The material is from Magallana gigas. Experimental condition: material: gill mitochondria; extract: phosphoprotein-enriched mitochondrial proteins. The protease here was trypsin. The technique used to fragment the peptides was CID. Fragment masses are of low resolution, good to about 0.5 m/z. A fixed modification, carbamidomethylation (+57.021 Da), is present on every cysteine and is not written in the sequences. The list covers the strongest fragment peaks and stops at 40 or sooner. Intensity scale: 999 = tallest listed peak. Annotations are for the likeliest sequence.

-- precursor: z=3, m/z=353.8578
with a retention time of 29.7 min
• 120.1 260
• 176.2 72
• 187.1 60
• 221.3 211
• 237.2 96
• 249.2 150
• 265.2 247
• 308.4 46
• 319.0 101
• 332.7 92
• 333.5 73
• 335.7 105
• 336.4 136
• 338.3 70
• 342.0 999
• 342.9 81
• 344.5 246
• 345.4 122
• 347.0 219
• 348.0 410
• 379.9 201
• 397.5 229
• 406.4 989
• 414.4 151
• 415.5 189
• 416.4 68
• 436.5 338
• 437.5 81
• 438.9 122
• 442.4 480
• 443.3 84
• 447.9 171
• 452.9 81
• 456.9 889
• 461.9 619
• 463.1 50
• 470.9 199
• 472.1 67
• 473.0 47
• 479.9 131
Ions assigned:
y7^2+	406.4
y8^2+ +T	456.9
b2 +FT	249.2
b7^2+	414.4
b8^2+ +L	470.9
b8-H2O^2+	461.9
parent-H2O^3+	348.0
Proposed peptides:
1. FTTSRPHLT | 98%
Formula: C47H74N14O14
Theoretical neutral mass: 1058.5509 Da
Precursor error: +0.6 ppm
Residues whose order the peaks leave open: T3-H7